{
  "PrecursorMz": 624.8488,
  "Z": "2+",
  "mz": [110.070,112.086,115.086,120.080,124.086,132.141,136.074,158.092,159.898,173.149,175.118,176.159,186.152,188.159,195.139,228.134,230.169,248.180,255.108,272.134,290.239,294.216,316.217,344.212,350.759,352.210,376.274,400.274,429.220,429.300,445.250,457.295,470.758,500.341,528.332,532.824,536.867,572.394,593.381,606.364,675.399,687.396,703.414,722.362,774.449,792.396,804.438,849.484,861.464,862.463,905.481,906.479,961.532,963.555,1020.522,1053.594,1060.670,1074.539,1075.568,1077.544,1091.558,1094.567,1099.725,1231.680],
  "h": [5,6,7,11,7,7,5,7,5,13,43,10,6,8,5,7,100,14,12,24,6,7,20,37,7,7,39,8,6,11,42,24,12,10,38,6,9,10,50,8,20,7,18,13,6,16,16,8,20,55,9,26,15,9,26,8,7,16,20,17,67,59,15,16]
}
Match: (tmt)-NLAFEGVNR (prob. 99%)
Calculated mass: 1247.6825 Da | Error: +0.4 ppm | Share of listed intensity explained: 40% | Cleavages seen: 7 of 8 | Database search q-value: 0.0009 | Residues the ladder does not order: V7-N8
Assignments:
* 175.118 = y1
* 445.250 = y4
* 792.396 = y7
* 905.481 = y8
* 344.212 = b1
* 457.295 = b2
* 528.332 = b3
* 675.399 = b4
* 804.438 = b5
* 861.464 = b6
* 158.092 = y1-NH3
* 272.134 = y2-NH3
* 316.217 = a1
* 429.300 = a2
* 500.341 = a3
* 112.086 = immonium R-NH3
* 120.080 = immonium F
* 230.169 = whole tag

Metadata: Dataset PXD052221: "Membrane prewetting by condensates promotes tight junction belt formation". Source species: Canis lupus familiaris. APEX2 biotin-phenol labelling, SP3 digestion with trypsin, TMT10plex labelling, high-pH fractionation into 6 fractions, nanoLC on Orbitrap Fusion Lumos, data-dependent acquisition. Conditions of this sample: strain: MDCK-II. Digested with trypsin. Instrument: Orbitrap Fusion Lumos.